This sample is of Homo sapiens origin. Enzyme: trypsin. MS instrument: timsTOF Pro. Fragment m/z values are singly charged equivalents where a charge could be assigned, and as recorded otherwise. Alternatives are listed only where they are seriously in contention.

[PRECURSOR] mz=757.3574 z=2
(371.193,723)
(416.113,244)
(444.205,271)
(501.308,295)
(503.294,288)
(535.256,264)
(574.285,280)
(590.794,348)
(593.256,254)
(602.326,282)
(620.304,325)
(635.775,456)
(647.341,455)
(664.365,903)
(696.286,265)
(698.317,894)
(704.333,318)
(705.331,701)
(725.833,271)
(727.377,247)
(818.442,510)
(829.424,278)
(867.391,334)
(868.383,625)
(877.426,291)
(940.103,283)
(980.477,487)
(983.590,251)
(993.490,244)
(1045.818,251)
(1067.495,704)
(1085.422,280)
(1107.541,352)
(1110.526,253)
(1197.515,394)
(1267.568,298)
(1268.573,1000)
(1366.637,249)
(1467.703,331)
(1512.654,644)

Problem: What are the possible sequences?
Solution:
1. FVC(+57.02)NDDVYSGPLK (0.90)

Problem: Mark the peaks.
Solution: 501.308 (y5); 664.365 (y6); 993.490 (y9); 1107.541 (y10); 1267.568 (y11); 1366.637 (y12); 647.341 (y6-NH3)

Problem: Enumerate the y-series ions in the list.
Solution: y5, y6, y9, y10, y11 and y12.

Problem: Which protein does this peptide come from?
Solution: Cation-independent mannose-6-phosphate receptor (IGF2R, P11717), residues 1040 to 1052.